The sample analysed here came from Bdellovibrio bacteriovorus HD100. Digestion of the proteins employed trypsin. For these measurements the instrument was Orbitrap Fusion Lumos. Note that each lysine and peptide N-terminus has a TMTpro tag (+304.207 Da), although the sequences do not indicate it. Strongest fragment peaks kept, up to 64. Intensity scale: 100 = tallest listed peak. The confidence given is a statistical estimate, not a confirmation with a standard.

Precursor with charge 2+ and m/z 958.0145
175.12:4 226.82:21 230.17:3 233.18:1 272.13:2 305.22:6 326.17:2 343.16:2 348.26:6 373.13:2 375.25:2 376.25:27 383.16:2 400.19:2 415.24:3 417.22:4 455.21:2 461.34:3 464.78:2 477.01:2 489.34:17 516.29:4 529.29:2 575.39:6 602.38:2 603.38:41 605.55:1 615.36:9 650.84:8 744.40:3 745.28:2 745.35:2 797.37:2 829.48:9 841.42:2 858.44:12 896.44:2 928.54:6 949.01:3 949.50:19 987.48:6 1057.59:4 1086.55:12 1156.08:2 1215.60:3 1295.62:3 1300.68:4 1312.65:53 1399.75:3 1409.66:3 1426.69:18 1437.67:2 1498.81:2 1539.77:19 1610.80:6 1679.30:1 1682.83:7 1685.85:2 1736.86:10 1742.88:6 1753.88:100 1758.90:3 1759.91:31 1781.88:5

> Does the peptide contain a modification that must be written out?
No, none to report.

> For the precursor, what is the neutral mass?
It is 1914.014 Da, since (m/z − 1.00728) × 2 gives that value.

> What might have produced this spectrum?
#1 ALNPEVENEVVQNR: confident, 99%

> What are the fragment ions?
{"1312.65": "y11", "603.38": "b3", "376.25": "b1", "949.50": "parent-NH3^2", "1539.77": "y13", "1426.69": "y12", "489.34": "b2", "1086.55": "y9", "858.44": "y7", "829.48": "b5", "615.36": "y5", "575.39": "a3", "928.54": "b6", "348.26": "a1", "305.22": "tag ion", "987.48": "y8", "516.29": "y4", "1300.68": "b9", "1057.59": "b7", "417.22": "y3", "175.12": "y1", "1295.62": "y11-NH3", "1409.66": "y12-NH3", "1399.75": "b10", "461.34": "a2", "744.40": "y6", "949.01": "parent-H2O^2", "1215.60": "y10", "326.17": "internal-PEV", "1498.81": "b11", "272.13": "y2-NH3", "400.19": "y3-NH3", "455.21": "internal-PEVE", "343.16": "internal-VEN", "373.13": "internal-ENE", "841.42": "y7-NH3"}

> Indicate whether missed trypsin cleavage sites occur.
Missed sites: 0.

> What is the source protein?
Outer membrane protein beta-barrel domain-containing protein (Bd2370, Q6MKL8), residues 39 to 52.

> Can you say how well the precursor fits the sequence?
The calculated m/z equals 958.0138; accordingly, the error equals +0.7 ppm.

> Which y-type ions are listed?
y1, y3, y4, y5, y6, y7, y8, y9, y10, y11, y12 and y13.